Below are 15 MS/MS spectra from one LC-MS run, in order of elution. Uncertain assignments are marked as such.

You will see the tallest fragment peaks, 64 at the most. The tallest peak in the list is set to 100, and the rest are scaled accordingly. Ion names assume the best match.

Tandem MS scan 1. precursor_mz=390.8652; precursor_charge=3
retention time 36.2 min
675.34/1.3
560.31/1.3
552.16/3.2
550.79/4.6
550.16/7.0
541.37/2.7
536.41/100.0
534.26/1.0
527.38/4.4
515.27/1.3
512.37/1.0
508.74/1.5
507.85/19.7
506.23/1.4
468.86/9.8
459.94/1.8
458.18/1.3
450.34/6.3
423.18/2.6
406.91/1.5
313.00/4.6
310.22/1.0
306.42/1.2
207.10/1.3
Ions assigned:
mz,ion
450.34,y9++
507.85,y10++
527.38,y11-H2O++
536.41,y11++
ID: VGDSHN[Deamidated]GGISVK
Confidence: 98%
Competing matches: n/a
Share of listed intensity explained: 72% | Bond coverage: 3 of 11 | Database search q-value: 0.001 | Source protein: YCE I like family protein (Bd2001, Q6MLK7) | Species: Bdellovibrio bacteriovorus

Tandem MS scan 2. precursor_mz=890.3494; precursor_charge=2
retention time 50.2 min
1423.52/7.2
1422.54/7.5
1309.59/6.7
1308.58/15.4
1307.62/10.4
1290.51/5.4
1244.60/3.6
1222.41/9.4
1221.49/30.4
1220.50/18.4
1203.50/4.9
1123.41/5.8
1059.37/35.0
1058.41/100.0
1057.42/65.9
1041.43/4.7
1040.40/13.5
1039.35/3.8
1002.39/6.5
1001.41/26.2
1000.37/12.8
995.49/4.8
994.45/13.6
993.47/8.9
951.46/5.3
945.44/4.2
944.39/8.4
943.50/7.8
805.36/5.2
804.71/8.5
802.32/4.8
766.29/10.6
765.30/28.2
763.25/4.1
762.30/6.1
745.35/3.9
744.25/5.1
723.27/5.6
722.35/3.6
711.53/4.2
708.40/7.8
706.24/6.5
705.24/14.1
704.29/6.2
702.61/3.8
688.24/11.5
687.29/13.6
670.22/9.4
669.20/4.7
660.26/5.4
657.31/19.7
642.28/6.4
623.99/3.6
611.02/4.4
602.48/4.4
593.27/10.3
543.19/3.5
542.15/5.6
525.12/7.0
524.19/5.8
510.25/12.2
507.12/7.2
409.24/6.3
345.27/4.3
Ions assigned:
mz,ion
409.24,y3+
510.25,y4+
542.15,b6-H2O+
657.31,y5+
705.24,b7-H2O+
723.27,b7+
762.30,b8-H2O+
804.71,y15++
943.50,y8+
951.46,b10+
1000.37,y9+
1039.35,y10-H2O+
1040.40,y10-NH3+
1041.43,y10-NH3+ isotope
1057.42,y10+
1123.41,b12+
1203.50,y11-NH3+
1220.50,y11+
1290.51,y12-NH3+
1307.62,y12+
ID: GN[Deamidated]GENSYGGNGDM[Oxidation]TYAR
Confidence: 50%
Competing matches: GNGEN[Deamidated]SYGGNGDM[Oxidation]TYAR - 35%; GNGENSYGGN[Deamidated]GDM[Oxidation]TYAR - 10%
The doubt is over which residue is modified.
Source protein: Outer membrane porin F (ompF, P02931) | Species: Escherichia coli

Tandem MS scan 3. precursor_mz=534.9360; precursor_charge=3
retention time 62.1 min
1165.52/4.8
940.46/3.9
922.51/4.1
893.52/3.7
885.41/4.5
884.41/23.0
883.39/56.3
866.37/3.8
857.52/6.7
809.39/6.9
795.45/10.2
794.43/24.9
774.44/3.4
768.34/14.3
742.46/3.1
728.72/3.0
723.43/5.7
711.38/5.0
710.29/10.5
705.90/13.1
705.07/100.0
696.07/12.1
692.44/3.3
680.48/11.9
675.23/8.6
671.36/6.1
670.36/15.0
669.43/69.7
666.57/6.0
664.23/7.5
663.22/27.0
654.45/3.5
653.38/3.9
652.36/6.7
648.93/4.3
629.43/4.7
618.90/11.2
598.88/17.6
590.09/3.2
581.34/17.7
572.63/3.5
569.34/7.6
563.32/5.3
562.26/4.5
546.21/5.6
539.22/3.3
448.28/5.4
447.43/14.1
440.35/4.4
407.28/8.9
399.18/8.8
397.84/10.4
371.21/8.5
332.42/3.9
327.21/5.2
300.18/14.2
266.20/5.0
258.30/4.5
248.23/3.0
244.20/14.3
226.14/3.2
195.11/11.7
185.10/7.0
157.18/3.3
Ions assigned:
mz,ion
195.11,b2+
226.14,y2-H2O+
244.20,y2+
248.23,b3-H2O+
266.20,b3+
332.42,y5++
397.84,y6++
407.28,y3+
447.43,y7++
569.34,y9++
581.34,b6+
598.88,b11++
618.90,y10++
669.43,y11++
680.48,b12++
696.07,y12-H2O++
705.07,y12++
710.29,b7+
711.38,b7+ isotope
794.43,y6+
795.45,y6+ isotope
809.39,b8+
893.52,y7+
922.51,b9-H2O+
940.46,b9+
ID: GHATVDEVMK[Carbamidomethyl]AYPK
Confidence: 75%
Competing matches: n/a

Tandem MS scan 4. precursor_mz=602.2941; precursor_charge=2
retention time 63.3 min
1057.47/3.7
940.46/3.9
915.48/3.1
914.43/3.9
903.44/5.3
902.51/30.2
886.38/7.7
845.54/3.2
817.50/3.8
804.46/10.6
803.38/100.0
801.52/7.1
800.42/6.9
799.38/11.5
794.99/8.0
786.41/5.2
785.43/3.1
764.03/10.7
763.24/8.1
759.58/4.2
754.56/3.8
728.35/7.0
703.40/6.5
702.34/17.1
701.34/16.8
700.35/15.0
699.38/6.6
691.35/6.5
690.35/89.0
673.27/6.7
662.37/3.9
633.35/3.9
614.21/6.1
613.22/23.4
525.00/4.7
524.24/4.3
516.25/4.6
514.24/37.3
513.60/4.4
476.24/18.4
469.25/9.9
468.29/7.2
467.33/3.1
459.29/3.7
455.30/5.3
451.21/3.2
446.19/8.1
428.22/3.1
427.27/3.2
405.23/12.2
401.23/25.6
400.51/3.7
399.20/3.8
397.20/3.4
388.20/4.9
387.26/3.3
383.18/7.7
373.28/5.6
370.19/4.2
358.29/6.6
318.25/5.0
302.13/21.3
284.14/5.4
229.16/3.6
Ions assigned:
mz,ion
284.14,b3-H2O+
302.13,b3+
318.25,y3+
383.18,b4-H2O+
387.26,y4-H2O+
388.20,y4-NH3+
401.23,b4+
405.23,y4+
459.29,y5-NH3+
476.24,y5+
514.24,b5+
516.25,y10++
613.22,b6+
614.21,b6+ isotope
690.35,y7+
691.35,y7+ isotope
700.35,a7+
728.35,b7+
785.43,y8-H2O+
786.41,y8-NH3+
799.38,b8+
800.42,b8+ isotope
803.38,y8+
804.46,y8+ isotope
886.38,b9+
902.51,y9+
903.44,y9+ isotope
1057.47,b11+
ID: N[Deamidated]GEVLVDASGNK
Confidence: 99%
Competing matches: n/a
Share of listed intensity explained: 70% | Bond coverage: 9 of 11 | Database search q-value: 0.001 | Source protein: PA14 domain-containing protein (Bd3184, Q6MIH4) | Species: Bdellovibrio bacteriovorus

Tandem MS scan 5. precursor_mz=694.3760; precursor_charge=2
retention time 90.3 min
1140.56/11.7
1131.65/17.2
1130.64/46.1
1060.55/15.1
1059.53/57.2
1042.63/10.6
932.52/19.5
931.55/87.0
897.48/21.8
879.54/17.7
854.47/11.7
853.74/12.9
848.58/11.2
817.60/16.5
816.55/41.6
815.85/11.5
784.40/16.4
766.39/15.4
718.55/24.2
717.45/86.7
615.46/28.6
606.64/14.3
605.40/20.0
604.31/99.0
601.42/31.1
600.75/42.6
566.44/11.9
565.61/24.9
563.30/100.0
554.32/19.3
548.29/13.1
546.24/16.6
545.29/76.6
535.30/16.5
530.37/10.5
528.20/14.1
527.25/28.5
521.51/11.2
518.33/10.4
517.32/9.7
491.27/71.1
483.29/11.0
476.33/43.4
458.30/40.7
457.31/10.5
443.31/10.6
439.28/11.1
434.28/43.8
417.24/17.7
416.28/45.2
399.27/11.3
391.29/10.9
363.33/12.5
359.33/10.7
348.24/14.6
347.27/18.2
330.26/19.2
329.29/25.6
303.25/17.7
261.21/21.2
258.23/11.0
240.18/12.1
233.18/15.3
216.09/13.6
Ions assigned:
mz,ion
240.18,b3-H2O+
258.23,b3+
329.29,b4+
439.28,b5-H2O+
457.31,b5+
491.27,y4+
530.37,y9++
554.32,b6-H2O+
604.31,y5+
605.40,y5+ isotope
615.46,y11++
717.45,y6+
718.55,y6+ isotope
766.39,b8-H2O+
784.40,b8+
816.55,y7+
817.60,y7+ isotope
879.54,b9-H2O+
897.48,b9+
931.55,y8+
932.52,y8+ isotope
1059.53,y9+
1060.55,y9+ isotope
1130.64,y10+
1131.65,y10+ isotope
1140.56,b11+
ID: ASVAQN[Deamidated]VILNETK
Confidence: 98%
Competing matches: n/a
Share of listed intensity explained: 49% | Bond coverage: 9 of 12 | Source protein: Major outer membrane protein (Bd0427, Q6MQN4) | Species: Bdellovibrio bacteriovorus

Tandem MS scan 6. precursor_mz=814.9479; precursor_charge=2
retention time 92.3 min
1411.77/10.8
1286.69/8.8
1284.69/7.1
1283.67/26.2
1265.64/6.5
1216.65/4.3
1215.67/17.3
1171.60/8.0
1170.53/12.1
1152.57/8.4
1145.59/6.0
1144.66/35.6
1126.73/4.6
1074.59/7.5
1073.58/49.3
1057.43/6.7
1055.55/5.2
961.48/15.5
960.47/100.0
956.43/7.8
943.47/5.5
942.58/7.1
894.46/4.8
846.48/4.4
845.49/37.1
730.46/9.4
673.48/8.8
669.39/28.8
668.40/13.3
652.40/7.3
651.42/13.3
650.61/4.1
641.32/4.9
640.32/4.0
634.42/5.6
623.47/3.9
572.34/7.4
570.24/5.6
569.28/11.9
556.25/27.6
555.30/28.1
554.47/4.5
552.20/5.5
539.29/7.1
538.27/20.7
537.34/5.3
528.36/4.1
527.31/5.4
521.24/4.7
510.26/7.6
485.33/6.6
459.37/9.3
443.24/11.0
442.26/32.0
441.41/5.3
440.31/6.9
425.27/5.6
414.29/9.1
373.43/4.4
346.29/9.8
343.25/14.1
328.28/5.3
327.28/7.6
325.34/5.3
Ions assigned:
mz,ion
325.34,b3-H2O+
343.25,b3+
346.29,y3+
414.29,b4+
442.26,y4-NH3+
443.24,y4-NH3+ isotope
459.37,y4+
485.33,b5+
537.34,y10++
538.27,b6-H2O+
554.47,y5-H2O+
555.30,y5-NH3+
572.34,y5+
641.32,a7+
651.42,b7-H2O+
669.39,b7+
673.48,y6+
730.46,y7+
845.49,y8+
846.48,y8+ isotope
942.58,y9-H2O+
956.43,b10+
960.47,y9+
961.48,y9+ isotope
1055.55,y10-H2O+
1057.43,b11+
1073.58,y10+
1074.59,y10+ isotope
1126.73,y11-H2O+
1144.66,y11+
1145.59,y11+ isotope
1152.57,b12-H2O+
1170.53,b12+
1171.60,b12+ isotope
1215.67,y12+
1216.65,y12+ isotope
1265.64,b13-H2O+
1283.67,b13+
1284.69,b13+ isotope
1286.69,y13+
1411.77,b14+
ID: ITQAAAIDN[Deamidated]GTLIQAK
Confidence: 98%
Competing matches: n/a
Share of listed intensity explained: 79% | Bond coverage: 12 of 15 | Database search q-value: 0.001 | Source protein: phosphatidylserine decarboxylase (B9G79_09780, A0A1Z3N8P4) | Species: Bdellovibrio bacteriovorus

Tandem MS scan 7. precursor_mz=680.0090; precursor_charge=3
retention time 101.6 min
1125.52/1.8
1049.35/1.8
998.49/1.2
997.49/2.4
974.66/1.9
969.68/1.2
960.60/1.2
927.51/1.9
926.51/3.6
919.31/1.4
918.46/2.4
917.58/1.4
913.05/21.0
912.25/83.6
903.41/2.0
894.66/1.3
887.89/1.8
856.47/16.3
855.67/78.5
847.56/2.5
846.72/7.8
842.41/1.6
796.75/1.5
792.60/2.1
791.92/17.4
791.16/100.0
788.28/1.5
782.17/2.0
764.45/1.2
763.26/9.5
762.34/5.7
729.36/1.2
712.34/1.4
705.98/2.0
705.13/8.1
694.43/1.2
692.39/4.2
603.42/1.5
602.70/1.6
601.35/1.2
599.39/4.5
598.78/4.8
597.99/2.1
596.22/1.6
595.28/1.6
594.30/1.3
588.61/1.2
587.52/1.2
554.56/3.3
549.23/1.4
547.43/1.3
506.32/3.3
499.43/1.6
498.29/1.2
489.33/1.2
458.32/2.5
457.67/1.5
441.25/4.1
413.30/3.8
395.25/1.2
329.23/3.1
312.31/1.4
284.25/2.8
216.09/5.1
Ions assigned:
mz,ion
216.09,b2+
329.23,b3+
441.25,b4-NH3+
458.32,b4+
506.32,y4+
598.78,y11++
692.39,y6+
705.13,y13++
762.34,y14++
763.26,y7+
764.45,y7+ isotope
791.16,y15++
855.67,y16++
912.25,y17++
926.51,y8+
927.51,y8+ isotope
997.49,y9+
998.49,y9+ isotope
ID: TNLEGDVLAQAYAADSSK[Carbamidomethyl]K
Confidence: 65%
Competing matches: TNLEGDVLAQAYAADSSKK[Carbamidomethyl] - 10%
The doubt is over which residue is modified.

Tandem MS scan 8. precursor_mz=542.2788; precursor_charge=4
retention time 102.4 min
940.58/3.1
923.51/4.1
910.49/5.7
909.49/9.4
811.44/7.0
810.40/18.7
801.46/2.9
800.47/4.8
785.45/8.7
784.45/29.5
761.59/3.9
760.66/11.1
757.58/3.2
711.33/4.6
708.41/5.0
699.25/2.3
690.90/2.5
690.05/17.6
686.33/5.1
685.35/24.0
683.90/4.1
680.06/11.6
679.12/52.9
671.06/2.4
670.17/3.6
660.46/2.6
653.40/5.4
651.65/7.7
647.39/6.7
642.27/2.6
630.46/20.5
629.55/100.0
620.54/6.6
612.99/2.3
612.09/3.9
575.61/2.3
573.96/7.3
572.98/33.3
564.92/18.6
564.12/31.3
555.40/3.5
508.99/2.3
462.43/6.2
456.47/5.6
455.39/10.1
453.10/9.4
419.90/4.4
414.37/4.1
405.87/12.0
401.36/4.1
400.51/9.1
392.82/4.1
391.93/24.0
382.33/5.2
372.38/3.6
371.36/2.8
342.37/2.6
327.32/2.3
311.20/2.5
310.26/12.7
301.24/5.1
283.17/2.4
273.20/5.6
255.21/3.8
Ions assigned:
mz,ion
405.87,b6++
453.10,y11+++
455.39,b7++
572.98,y9++
629.55,y10++
647.39,b5+
653.40,y5+
679.12,y11++
690.05,y16+++
757.58,b12++
760.66,y12++
800.47,y6+
801.46,y6+ isotope
810.40,b6+
811.44,b6+ isotope
909.49,b7+
910.49,b7+ isotope
ID: VDREFYVLQSEFYTK[Carbamidomethyl]GK
Confidence: 65%
Competing matches: VDREFYVLQSEFYTKGK[Carbamidomethyl] - 5%
The doubt is over which residue is modified.

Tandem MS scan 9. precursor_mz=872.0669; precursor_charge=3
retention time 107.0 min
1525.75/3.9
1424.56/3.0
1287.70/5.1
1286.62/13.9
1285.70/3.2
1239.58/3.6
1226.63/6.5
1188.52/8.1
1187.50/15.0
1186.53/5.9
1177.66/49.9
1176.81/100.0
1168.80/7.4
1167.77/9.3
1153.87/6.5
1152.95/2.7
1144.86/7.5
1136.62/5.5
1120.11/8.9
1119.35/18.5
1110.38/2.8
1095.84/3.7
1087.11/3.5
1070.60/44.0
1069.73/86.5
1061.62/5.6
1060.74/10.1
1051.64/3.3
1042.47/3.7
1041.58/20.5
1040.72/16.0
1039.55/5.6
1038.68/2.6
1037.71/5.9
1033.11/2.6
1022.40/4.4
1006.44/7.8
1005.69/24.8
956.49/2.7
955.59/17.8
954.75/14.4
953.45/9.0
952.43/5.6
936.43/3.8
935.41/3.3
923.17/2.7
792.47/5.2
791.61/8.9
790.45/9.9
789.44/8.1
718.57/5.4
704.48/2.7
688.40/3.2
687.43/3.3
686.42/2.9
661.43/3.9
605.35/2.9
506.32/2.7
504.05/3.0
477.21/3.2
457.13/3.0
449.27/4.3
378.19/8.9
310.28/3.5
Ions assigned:
mz,ion
310.28,y2+
378.19,b3+
449.27,a4+
477.21,b4+
605.35,b6+
661.43,y10++
687.43,y5+
718.57,y11++
954.75,y14++
1005.69,y15++
1022.40,y8+
1040.72,y16++
1060.74,y17-H2O++
1069.73,y17++
1119.35,y18++ or y9-NH3+
1136.62,y9+
1152.95,b19++
1167.77,y19-H2O++
1176.81,y19++
ID: YVDVGATYYFNK[Carbamidomethyl]NM[Oxidation]STYVDYK
Confidence: 75%
Competing matches: n/a

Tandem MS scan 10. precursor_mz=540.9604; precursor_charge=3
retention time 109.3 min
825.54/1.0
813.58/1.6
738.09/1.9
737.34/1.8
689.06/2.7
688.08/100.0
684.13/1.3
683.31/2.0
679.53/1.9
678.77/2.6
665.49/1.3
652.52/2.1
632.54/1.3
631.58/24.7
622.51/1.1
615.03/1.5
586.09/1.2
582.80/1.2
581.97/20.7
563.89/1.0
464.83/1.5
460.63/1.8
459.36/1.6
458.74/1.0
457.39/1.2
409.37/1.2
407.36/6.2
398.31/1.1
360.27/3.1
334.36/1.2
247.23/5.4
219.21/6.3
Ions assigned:
mz,ion
219.21,a2+
247.23,b2+
360.27,b3+
407.36,y7++
581.97,y10++
631.58,y11++
688.08,y12++
ID: FVLVSFDPAK[Carbamidomethyl]DTPK
Confidence: 65%
Competing matches: n/a

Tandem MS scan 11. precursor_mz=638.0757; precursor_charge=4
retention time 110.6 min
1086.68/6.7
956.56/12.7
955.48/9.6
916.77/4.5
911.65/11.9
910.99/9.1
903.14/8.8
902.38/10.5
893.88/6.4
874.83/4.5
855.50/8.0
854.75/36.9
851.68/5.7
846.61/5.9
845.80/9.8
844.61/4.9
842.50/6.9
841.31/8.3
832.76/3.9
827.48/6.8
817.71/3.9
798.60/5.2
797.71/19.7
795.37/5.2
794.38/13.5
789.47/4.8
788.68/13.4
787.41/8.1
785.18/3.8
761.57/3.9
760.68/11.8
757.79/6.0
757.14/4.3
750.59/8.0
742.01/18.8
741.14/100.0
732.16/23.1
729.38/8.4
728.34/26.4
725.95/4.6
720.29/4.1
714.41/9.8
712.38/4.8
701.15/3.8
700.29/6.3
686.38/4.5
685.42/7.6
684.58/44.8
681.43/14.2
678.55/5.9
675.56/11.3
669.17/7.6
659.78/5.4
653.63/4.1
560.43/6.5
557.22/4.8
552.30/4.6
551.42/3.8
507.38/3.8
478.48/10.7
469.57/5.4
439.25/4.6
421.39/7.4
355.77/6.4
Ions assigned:
mz,ion
478.48,b8++
684.58,y13++
728.34,b6+
729.38,b6+ isotope
741.14,y14++
787.41,y8+
797.71,y15++
841.31,b7+
854.75,y16++
910.99,y17++
955.48,b8+
ID: HFDQTVINIIGQHEETINGTGPK selected as M+1
Confidence: 65%
Competing matches: HFDQTVIN[Deamidated]IIGQHEETINGTGPK - 15%; HFDQTVINIIGQHEETIN[Deamidated]GTGPK - 5%
Either deamidation, or the instrument picked a heavier isotope.
Source protein: HD-GYP domain-containing protein (B9G79_09960, A0A1Z3N8T6) | Species: Bdellovibrio bacteriovorus

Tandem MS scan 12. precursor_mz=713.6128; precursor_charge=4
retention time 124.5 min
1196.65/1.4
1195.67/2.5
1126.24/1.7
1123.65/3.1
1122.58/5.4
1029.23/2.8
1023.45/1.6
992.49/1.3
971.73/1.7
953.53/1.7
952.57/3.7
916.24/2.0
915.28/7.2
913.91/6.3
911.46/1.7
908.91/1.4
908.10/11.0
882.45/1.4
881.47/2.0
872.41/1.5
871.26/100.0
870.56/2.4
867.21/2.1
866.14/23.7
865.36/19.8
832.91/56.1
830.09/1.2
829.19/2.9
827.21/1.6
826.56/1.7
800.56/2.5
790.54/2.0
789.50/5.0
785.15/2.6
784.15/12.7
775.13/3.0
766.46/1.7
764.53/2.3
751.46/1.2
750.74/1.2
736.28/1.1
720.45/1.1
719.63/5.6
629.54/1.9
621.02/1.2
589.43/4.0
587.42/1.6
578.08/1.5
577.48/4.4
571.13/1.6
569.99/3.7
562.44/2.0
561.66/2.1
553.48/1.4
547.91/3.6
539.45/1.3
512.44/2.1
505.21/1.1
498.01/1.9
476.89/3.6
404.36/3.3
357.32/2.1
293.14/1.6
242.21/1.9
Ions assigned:
mz,ion
357.32,b3+
404.36,y4+
476.89,y8++
512.44,b9++
569.99,y10++
589.43,y5+
719.63,y13++
764.53,b13++
775.13,y14-H2O++
784.15,y14++
789.50,y7+
790.54,y7+ isotope
829.19,b14++
832.91,y22+++
865.36,y15++
871.26,y23+++
915.28,y16++
952.57,y8+
953.53,y8+ isotope
1029.23,y18++
1122.58,b10+
1123.65,b10+ isotope
1195.67,y11+
1196.65,y11+ isotope
ID: LQDPFGHDLVYELEGGEYSLK[Carbamidomethyl]SLGK
Confidence: 70%
Competing matches: n/a

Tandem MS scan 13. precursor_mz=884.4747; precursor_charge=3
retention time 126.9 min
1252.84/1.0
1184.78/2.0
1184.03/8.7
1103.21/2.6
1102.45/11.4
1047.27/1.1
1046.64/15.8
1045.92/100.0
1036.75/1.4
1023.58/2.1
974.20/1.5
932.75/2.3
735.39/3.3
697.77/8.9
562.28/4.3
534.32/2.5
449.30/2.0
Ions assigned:
mz,ion
449.30,b4+
534.32,a5+
562.28,b5+
697.77,y20+++
735.39,y21+++
932.75,y18++
1045.92,y20++
1102.45,y21++
1184.03,y22++
ID: DGIYLPEGGVIQEIGAEAPK[Carboxymethyl]QIPAK
Confidence: 30%
Competing matches: n/a

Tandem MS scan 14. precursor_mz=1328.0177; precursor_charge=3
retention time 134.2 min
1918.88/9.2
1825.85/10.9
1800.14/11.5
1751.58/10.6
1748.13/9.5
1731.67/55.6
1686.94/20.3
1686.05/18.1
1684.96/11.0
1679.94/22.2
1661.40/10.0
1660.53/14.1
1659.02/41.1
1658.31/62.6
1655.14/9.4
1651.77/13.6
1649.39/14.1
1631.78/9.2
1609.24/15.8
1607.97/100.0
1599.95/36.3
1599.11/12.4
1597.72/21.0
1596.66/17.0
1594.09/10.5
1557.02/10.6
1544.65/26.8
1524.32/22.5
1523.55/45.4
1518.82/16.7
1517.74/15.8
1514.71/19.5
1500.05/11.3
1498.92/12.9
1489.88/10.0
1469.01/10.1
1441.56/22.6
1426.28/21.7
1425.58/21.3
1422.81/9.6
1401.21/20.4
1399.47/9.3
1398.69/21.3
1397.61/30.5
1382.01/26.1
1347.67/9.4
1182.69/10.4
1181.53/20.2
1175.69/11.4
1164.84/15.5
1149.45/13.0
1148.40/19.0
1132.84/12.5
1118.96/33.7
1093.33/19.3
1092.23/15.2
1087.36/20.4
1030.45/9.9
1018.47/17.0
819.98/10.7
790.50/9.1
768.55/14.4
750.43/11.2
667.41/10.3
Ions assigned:
mz,ion
667.41,b6+
750.43,b7-H2O+
768.55,b7+
790.50,y8+
1018.47,y10+
1093.33,b22++
1118.96,y21++
1181.53,y11+
1182.69,y11+ isotope
1347.67,b14+
1382.01,y27++
1397.61,y13+
1398.69,y13+ isotope
1401.21,b28++
1425.58,y28++
1517.74,b16+
1518.82,b16+ isotope
1523.55,y30++
1596.66,b31++
1597.72,y15+
1607.97,y32++
1631.78,b17+
1651.77,b32-H2O++
1658.31,y33++
1684.96,y16+
1731.67,y34++
1825.85,b36++ or b19-NH3+
1918.88,b38++
ID: GYSLVFTPAPVSGAAVNNPNN[Deamidated]ILSSISEYDLQSANGSVK
Confidence: 30%
Competing matches: GYSLVFTPAPVSGAAVNNPN[Deamidated]NILSSISEYDLQSANGSVK - 30%; GYSLVFTPAPVSGAAVNN[Deamidated]PNNILSSISEYDLQSANGSVK - 15%; GYSLVFTPAPVSGAAVN[Deamidated]NPNNILSSISEYDLQSANGSVK - 10%
Source protein: Uncharacterized protein (Bd3772, Q6MGZ3) | Species: Bdellovibrio bacteriovorus

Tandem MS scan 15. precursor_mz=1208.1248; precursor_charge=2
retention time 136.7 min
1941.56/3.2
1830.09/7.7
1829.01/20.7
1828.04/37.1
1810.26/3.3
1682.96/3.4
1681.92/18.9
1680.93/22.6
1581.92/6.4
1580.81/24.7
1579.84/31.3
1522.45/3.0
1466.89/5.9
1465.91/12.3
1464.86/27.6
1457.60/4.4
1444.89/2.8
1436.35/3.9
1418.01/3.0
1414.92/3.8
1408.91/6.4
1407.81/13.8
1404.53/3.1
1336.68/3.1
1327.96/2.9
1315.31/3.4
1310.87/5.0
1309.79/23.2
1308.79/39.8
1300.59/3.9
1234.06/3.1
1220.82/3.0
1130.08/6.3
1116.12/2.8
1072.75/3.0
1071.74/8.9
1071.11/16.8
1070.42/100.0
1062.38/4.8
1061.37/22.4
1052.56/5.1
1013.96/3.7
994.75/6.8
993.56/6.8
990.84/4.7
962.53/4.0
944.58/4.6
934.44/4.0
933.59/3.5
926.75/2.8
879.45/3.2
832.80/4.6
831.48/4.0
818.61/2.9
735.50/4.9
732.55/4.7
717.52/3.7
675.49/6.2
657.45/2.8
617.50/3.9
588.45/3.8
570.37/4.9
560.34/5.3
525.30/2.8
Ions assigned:
mz,ion
560.34,a5+
570.37,b5-H2O+
588.45,b5+
617.50,y5+
717.52,b6-H2O+
732.55,y6+
735.50,b6+
818.61,b7-H2O+
879.45,y7+
933.59,b8-H2O+
934.44,b8-NH3+
993.56,y8+
1061.37,y19-H2O++
1070.42,y19++
1220.82,b11+
1308.79,y11+
1309.79,y11+ isotope
1407.81,y12+
1408.91,y12+ isotope
1464.86,y13+
1465.91,y13+ isotope
1579.84,y14+
1580.81,y14+ isotope
1680.93,y15+
1681.92,y15+ isotope
1828.04,y16+
1829.01,y16+ isotope
ID: YLPTIFTN[Deamidated]GVITTNFDEVLEK
Confidence: 98%
Competing matches: n/a
Share of listed intensity explained: 73% | Bond coverage: 12 of 20 | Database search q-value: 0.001 | Source protein: Uncharacterized protein (Bd3697, Q6MH60) | Species: Bdellovibrio bacteriovorus

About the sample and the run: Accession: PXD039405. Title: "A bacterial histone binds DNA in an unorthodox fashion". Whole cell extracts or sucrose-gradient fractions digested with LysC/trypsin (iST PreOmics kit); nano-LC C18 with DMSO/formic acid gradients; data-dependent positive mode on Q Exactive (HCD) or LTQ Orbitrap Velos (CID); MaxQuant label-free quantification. Recorded for this sample: organism: Bdellovibrio bacteriovorus; material: cells; extract: sucrose gradient top fraction (soluble cytosolic proteins); method: LTQ Orbitrap Velos, CID, 120 min stepped gradient. Protease for the digest: trypsin. Which fragmentation method? CID. Expect fragment mass errors of up to 0.5 m/z.